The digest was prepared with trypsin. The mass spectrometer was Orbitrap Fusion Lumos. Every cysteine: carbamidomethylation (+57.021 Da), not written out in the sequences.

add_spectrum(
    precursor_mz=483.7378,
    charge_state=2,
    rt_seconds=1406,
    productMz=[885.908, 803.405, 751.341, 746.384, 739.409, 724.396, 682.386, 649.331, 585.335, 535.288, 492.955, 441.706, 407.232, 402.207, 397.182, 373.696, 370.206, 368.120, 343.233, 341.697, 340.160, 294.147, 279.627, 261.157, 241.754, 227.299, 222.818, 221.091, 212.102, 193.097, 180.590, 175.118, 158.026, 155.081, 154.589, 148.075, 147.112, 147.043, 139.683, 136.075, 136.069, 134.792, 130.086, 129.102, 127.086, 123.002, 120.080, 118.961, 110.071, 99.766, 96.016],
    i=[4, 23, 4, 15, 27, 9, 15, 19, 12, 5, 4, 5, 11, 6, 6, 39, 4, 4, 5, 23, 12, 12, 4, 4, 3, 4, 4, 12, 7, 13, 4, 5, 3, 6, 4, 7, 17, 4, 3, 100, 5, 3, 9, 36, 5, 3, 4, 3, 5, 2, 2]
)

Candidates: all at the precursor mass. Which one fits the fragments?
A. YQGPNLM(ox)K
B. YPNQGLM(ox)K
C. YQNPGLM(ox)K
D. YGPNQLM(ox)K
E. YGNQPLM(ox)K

YGPNQLM(ox)K, listed as D. Matched ions (b and y): 5 for A, 5 for B, 5 for C, 10 for D and 8 for E.

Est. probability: 0.99
Fragment annotation:
mz,ion
147.112,y1 +K
294.147,y2 +M(ox)
407.232,y3 +L
535.288,y4 +Q
649.331,y5 +N
746.384,y6 +P
373.696,y6^2
803.405,y7 +G
402.207,y7^2
221.091,b2 +YG
129.102,y1-H2O
130.086,y1-NH3
343.233,y3-CH4SO
585.335,y5-CH4SO
682.386,y6-CH4SO
341.697,y6-CH4SO^2
739.409,y7-CH4SO
370.206,y7-CH4SO^2
193.097,a2
127.086,internal-GP-CO
155.081,internal-GP
212.102,internal-PN
340.160,internal-PNQ
397.182,internal-GPNQ
136.075,imm Y